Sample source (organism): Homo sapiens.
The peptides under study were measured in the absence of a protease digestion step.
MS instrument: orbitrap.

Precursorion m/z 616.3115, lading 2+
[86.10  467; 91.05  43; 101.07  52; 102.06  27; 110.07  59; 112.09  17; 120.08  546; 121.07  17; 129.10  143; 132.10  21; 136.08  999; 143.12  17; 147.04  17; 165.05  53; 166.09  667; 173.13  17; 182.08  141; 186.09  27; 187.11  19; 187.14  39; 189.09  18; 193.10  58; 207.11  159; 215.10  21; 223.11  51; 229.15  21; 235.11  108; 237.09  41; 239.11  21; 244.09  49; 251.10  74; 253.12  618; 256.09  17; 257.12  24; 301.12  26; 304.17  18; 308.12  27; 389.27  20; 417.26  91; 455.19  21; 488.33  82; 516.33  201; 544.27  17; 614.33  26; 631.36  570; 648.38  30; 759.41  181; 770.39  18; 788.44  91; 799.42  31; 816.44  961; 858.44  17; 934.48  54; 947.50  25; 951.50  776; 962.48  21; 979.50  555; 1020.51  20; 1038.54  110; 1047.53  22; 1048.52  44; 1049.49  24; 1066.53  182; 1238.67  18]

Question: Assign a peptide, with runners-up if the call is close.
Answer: RFLVDQGYSF (99%)

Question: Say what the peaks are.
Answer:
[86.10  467 immonium L/I; 91.05  43 unknown; 101.07  52 immonium Q; 102.06  27 unknown; 110.07  59 unknown; 112.09  17 immonium R-NH3; 120.08  546 immonium F; 121.07  17 unknown; 129.10  143 unknown; 132.10  21 unknown; 136.08  999 immonium Y; 143.12  17 unknown; 147.04  17 unknown; 165.05  53 unknown; 166.09  667 y1; 173.13  17 unknown; 182.08  141 unknown; 186.09  27 int. QG; 187.11  19 int. VD-CO; 187.14  39 unknown; 189.09  18 unknown; 193.10  58 unknown; 207.11  159 unknown; 215.10  21 int. VD; 223.11  51 int. YS-CO; 229.15  21 unknown; 235.11  108 y2-H2O; 237.09  41 unknown; 239.11  21 unknown; 244.09  49 int. DQ; 251.10  74 int. YS; 253.12  618 y2; 256.09  17 unknown; 257.12  24 unknown; 301.12  26 int. DQG; 304.17  18 b2; 308.12  27 int. GYS; 389.27  20 a3; 417.26  91 b3; 455.19  21 unknown; 488.33  82 a4; 516.33  201 b4; 544.27  17 unknown; 614.33  26 b5-NH3; 631.36  570 b5; 648.38  30 unknown; 759.41  181 b6; 770.39  18 unknown; 788.44  91 a7; 799.42  31 unknown; 816.44  961 b7; 858.44  17 unknown; 934.48  54 unknown; 947.50  25 unknown; 951.50  776 a8; 962.48  21 b8-NH3; 979.50  555 b8; 1020.51  20 unknown; 1038.54  110 a9; 1047.53  22 unknown; 1048.52  44 b9-H2O; 1049.49  24 unknown; 1066.53  182 b9; 1238.67  18 unknown]

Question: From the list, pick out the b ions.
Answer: b2, b3, b4, b5, b6, b7, b8 and b9.

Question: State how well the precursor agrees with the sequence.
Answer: Since the calculated m/z is 616.3089, the error works out to +4.2 ppm.

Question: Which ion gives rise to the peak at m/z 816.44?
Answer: Identity of m/z 816.44: b7 - the first 7 residues (RFLVDQG), charge 1+.

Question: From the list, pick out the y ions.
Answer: y1 and y2.